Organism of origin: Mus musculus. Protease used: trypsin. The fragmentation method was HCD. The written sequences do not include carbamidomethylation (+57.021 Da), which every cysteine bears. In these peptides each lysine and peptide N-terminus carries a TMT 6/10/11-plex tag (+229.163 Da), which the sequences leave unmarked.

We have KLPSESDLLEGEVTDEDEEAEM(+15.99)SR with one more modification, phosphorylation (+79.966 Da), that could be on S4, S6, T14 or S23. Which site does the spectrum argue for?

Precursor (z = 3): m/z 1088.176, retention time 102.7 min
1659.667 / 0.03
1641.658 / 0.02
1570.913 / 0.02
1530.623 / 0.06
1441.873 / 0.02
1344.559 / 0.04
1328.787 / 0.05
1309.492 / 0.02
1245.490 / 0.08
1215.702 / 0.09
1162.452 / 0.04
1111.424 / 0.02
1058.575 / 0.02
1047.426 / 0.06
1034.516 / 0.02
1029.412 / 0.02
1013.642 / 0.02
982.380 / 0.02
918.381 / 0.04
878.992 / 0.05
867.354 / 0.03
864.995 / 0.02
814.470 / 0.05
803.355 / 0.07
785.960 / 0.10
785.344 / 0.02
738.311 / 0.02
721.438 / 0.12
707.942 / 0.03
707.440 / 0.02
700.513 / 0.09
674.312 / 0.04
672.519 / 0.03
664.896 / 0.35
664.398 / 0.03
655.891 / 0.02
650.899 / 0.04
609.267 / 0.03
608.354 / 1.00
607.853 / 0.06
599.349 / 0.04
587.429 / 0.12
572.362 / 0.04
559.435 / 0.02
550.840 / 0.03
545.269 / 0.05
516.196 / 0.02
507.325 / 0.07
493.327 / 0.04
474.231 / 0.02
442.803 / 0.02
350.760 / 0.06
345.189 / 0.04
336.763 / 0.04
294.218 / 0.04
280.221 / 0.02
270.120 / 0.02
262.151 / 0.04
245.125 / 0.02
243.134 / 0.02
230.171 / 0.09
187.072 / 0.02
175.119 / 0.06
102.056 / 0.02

Ion evidence (b_7++ at 608.354, b_8++ at 664.896 and b_9++ at 721.438) fits T14, not S6. The ion evidence from y_2 at 262.151, y_5 at 609.267 and y_7 at 867.354 matches a modified T14 and not a modification on S23. b_7++ at 608.354, b_8++ at 664.896 and b_9++ at 721.438 can be explained by T14 but not by S4. The residue carrying it is T14: KLPSESDLLEGEVT(+79.97)DEDEEAEM(+15.99)SR.

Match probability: 0.99
Peaks accounted for:
m/z 102.056: immonium E
m/z 175.119: y_1
m/z 187.072: int. EG
m/z 230.171: whole tag
m/z 243.134: int. LE
m/z 245.125: y_2-NH3
m/z 262.151: y_2
m/z 294.218: b_1++
m/z 345.189: y_3-CH4SO
m/z 350.760: b_2++
m/z 442.803: b_4++
m/z 474.231: y_4-CH4SO
m/z 507.325: b_5++
m/z 516.196: int. PSESD
m/z 545.269: y_5-CH4SO
m/z 550.840: b_6++
m/z 559.435: a_1
m/z 587.429: b_1
m/z 599.349: b_7-H2O++
m/z 608.354: b_7++
m/z 609.267: y_5
m/z 655.891: b_8-H2O++
m/z 664.896: b_8++
m/z 672.519: a_2
m/z 674.312: y_6-CH4SO
m/z 700.513: b_2
m/z 721.438: b_9++
m/z 738.311: y_6
m/z 785.960: b_10++
m/z 803.355: y_7-CH4SO
m/z 814.470: b_11++
m/z 867.354: y_7
m/z 878.992: b_12++
m/z 918.381: y_8-CH4SO
m/z 982.380: y_8
m/z 1013.642: b_5
m/z 1047.426: y_9-CH4SO
m/z 1111.424: y_9
m/z 1162.452: y_10-CH4SO
m/z 1215.702: b_7
m/z 1309.492: y_11-H3PO4
m/z 1328.787: b_8
m/z 1441.873: b_9
m/z 1570.913: b_10